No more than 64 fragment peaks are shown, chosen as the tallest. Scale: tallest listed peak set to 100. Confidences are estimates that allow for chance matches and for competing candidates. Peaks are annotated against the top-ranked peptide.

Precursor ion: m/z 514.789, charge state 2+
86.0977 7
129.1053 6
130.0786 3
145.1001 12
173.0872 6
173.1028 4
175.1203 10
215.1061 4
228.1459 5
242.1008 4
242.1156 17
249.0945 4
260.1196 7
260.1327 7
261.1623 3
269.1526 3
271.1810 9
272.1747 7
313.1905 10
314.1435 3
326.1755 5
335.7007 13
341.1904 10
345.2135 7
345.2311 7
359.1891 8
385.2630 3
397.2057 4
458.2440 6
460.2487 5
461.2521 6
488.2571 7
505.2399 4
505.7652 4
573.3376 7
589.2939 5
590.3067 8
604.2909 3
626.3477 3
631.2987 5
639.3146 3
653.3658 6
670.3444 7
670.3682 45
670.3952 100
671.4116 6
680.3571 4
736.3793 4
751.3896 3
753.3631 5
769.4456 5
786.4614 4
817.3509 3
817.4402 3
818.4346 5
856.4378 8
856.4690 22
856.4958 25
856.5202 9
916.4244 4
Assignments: y1 +R (175.12), y3 +AV (345.23), y4 +D (460.25), y5 +L (573.34), y6 +P (670.40), y6(2+) (335.70), y7 +V (769.45), y8 +S (856.50), b3 +TAS (260.12), b4 +V (359.19), y6-NH3 (653.37), b3-H2O (242.12), b4-H2O (341.19), a2 (145.10), internal-PLD (326.18), imm. L/I (86.10)
Match: TASVPLDAVR
How sure: 0.99
Mods: none; Molecular formula: C44H77N13O15; Theoretical neutral mass: 1027.5662 Da; Explained intensity: 47%; Protein match: Large ribosomal subunit protein mL38 (MRPL38, Q96DV4); Organism: Homo sapiens; Measured neutral mass: 1027.563 Da

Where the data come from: The sample under study is from Homo sapiens. Recorded for this sample: strain: 201B7 induced pluripotent stem cell line (passage 32); material: cell lysate tryptic digest. Proteins were subjected to digestion with trypsin. Instrument of acquisition: TripleTOF 5600.